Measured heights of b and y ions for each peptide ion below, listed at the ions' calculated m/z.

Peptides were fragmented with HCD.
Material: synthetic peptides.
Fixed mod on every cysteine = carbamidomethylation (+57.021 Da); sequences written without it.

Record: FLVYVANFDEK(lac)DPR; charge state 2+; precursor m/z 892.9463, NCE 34
272.172 10000 "y(2)"
261.160 3149 "b(2)"
1163.533 1736 "y(9)"
360.228 1433 "b(3)"
175.119 1086 "y(1)"
1092.496 869 "y(8)"
1262.601 738 "y(10)"
1425.664 572 "y(11)"
716.357 506 "y(5)"
831.384 430 "y(6)"
978.453 353 "y(7)"
587.315 336 "y(4)"
523.292 239 "b(4)"
1524.733 173 "y(12)"
387.199 103 "y(3)"

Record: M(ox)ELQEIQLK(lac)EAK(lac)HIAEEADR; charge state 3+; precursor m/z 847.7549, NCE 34
175.119 10000 "y(1)"
690.305 9141 "y(6)"
277.085 9092 "b(2)"
390.169 8667 "b(3)"
940.448 8413 "y(8)"
1340.644 6587 "y(11)"
1211.601 5811 "y(10)"
803.389 5254 "y(7)"
1540.760 3628 "y(12)"
1012.518 3403 "y(16)++"
361.183 3203 "y(3)"
827.426 3176 "y(13)++"
1140.564 3152 "y(9)"
619.268 2834 "y(5)"
947.997 2496 "y(15)++"
490.226 2466 "y(4)"
770.884 2129 "y(12)++"
891.455 1951 "y(14)++"
1133.090 1948 "y(18)++"
1653.844 1947 "y(13)"
647.271 1652 "b(5)"
670.826 1393 "y(11)++"
1076.548 1333 "y(17)++"
518.228 1202 "b(4)"
606.304 1154 "y(10)++"
1781.903 826 "y(14)"
290.146 754 "y(2)"
470.728 720 "y(8)++"

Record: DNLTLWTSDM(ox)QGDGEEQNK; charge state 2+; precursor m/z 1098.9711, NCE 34
230.077 10000 "b(2)"
704.321 4624 "y(6)"
343.161 3892 "b(3)"
444.209 3560 "b(4)"
261.156 2456 "y(2)"
876.369 2272 "y(8)"
518.257 1925 "y(4)"
1640.649 1586 "y(14)"
819.348 1522 "y(7)"
1004.428 1493 "y(9)"
1353.522 1484 "y(12)"
389.214 1324 "y(3)"
1454.570 1256 "y(13)"
743.372 1213 "b(6)"
147.113 1019 "y(1)"

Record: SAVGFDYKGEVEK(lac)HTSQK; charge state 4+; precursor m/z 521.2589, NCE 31
159.076 10000 "b(2)"
147.113 6167 "y(1)"
641.986 6084 "y(16)+++"
608.964 4763 "y(15)+++"
607.804 3323 "y(10)++"
884.431 2798 "y(14)++"
912.942 2729 "y(15)++"
463.251 2268 "y(4)"
810.897 1984 "y(13)++"
671.852 1882 "y(11)++"
258.145 1838 "b(3)"
362.203 1780 "y(3)"
600.310 1635 "y(5)"
589.956 1584 "y(14)+++"
753.383 1433 "y(12)++"
577.280 1069 "b(11)++"
502.591 1057 "y(12)+++"
300.659 980 "y(5)++"
315.166 978 "b(4)"
1214.601 953 "y(10)"
929.469 826 "y(7)"
400.717 798 "y(6)++"
800.426 755 "y(6)"
465.238 604 "y(7)++"
665.665 380 "y(17)+++"
463.224 376 "b(9)++"
904.429 336 "b(16)++"
540.934 323 "y(13)+++"
514.772 288 "y(8)++"
641.801 286 "b(12)++"
868.420 139 "b(8)"
1054.484 59 "b(10)"
275.171 57 "y(2)"

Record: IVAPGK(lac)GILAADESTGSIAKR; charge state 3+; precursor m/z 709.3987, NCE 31
213.160 10000 "b(2)"
873.473 9741 "y(17)++"
922.000 9038 "y(18)++"
957.518 4709 "y(19)++"
175.119 4407 "y(1)"
284.197 3726 "b(3)"
819.468 2664 "y(8)"
1063.538 2274 "y(10)"
631.389 2271 "y(6)"
1134.575 1853 "y(11)"
948.511 1610 "y(9)"
1205.612 1598 "y(12)"
1318.696 1558 "y(13)"
732.436 1516 "y(7)"
744.904 1514 "y(15)++"
638.387 1492 "b(6)"
844.963 1376 "y(16)++"
659.852 1102 "y(13)++"
303.214 911 "y(2)"
695.409 807 "b(7)"
532.273 796 "y(10)++"
374.251 780 "y(3)"
366.722 606 "y(7)++"
410.238 587 "y(8)++"
603.310 575 "y(12)++"
1488.802 564 "y(15)"
487.335 456 "y(4)"
808.493 421 "b(8)"
316.198 353 "y(6)++"
404.750 261 "b(8)++"
438.271 218 "b(5)"
574.367 196 "y(5)"
1745.939 143 "y(17)"
319.697 127 "b(6)++"
474.759 126 "y(9)++"
1431.780 113 "y(14)"
716.394 113 "y(14)++"
567.791 106 "y(11)++"
1007.052 88 "y(20)++"
654.364 76 "b(13)++"

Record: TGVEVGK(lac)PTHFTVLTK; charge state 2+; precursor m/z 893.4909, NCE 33
845.488 10000 "y(7)"
708.429 5498 "y(6)"
147.113 4087 "y(1)"
941.494 2822 "b(9)"
1078.553 2656 "b(10)"
258.145 2627 "b(3)"
387.187 1479 "b(4)"
713.372 741 "b(13)++"
159.076 507 "b(2)"
1243.704 496 "y(10)"

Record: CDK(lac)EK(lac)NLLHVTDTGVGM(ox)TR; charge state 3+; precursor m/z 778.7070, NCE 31
953.436 10000 "y(9)"
865.449 6494 "y(15)++"
595.285 6484 "y(11)++"
1030.028 5771 "y(17)++"
1052.504 5742 "y(10)"
737.361 4966 "y(7)"
929.970 4946 "y(16)++"
1189.563 4871 "y(11)"
636.313 4431 "y(6)"
852.388 4209 "y(8)"
1087.542 3904 "y(18)++"
765.391 2937 "y(14)++"
480.223 2593 "y(4)"
175.119 2278 "y(1)"
708.369 2089 "y(13)++"
651.827 1993 "y(12)++"
1302.647 1151 "y(12)"
1145.551 1063 "b(8)"
369.184 806 "y(7)++"
579.292 794 "y(5)"
1529.774 312 "y(14)"
290.150 278 "y(5)++"
1415.731 239 "y(13)"
799.380 180 "b(12)++"
212.105 160 "y(3)++"
741.867 129 "b(11)++"
956.459 109 "b(16)++"
878.415 105 "b(14)++"
1755.822 104 "b(14)"
919.383 103 "b(6)"
276.065 62 "b(2)"

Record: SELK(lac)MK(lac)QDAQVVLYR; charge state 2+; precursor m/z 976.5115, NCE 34
175.119 10000 "y(1)"
1091.584 7295 "y(9)"
217.082 6890 "b(2)"
451.266 5474 "y(3)"
338.182 4314 "y(2)"
848.499 3970 "y(7)"
963.526 3870 "y(8)"
550.335 3760 "y(4)"
330.166 3179 "b(3)"
1422.741 3159 "y(11)"
530.282 3059 "b(4)"
649.403 2173 "y(5)"
495.252 1572 "b(7)++"
777.462 1346 "y(6)"

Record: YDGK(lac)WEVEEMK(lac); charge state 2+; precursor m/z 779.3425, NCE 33
1022.450 10000 "y(7)"
836.371 5674 "y(6)"
279.098 3125 "b(2)"
1279.588 2939 "y(9)"
536.235 2283 "b(4)"
479.217 1857 "y(3)"
1394.614 1772 "y(10)"
608.260 1746 "y(4)"
336.119 1388 "b(3)"
707.328 1075 "y(5)"
722.314 1055 "b(5)"